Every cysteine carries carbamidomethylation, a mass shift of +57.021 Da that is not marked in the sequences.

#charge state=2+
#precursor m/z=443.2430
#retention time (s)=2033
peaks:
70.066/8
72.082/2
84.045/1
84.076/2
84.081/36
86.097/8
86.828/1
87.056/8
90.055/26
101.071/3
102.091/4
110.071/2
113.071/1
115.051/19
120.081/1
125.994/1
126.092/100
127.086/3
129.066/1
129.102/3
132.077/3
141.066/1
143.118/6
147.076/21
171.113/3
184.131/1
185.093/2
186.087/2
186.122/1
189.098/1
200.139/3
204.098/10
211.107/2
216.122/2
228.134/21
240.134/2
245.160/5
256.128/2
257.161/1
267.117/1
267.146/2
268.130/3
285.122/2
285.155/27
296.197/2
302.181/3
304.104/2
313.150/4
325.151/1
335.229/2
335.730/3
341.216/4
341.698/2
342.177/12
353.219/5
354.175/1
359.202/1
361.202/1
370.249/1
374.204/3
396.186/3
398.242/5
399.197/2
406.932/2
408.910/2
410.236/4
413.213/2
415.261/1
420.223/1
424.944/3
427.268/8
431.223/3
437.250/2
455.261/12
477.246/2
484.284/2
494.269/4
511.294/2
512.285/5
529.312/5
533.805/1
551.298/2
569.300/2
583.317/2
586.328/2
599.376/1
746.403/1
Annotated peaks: 72.082 imm V | 84.045 imm Q-NH3 | 86.097 imm L/I | 87.056 a1 | 101.071 imm Q | 129.066 y2-H2O | 147.076 y2 | 186.087 y3-H2O | 204.098 y3 | 374.204 y5 | 399.197 b4 | 484.284 a5 | 494.269 b5-H2O | 512.285 b5 | 551.298 b6-H2O | 569.300 b6
Best candidate: NGQVIGIGAG
P(correct): 0.75
Lower-ranked matches: none
Neutral mass: 884.471 Da

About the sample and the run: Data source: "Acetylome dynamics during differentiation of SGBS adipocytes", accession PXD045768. The sample was sourced from Homo sapiens. Sample conditions: strain: SGBS; material: differentiating adipocytes (cells); treatment: adipogenic differentiation; extract: acetyl-lysine immunoaffinity enriched peptides. Proteins were proteolysed with trypsin. The experiment used Q Exactive HF as its mass spectrometer.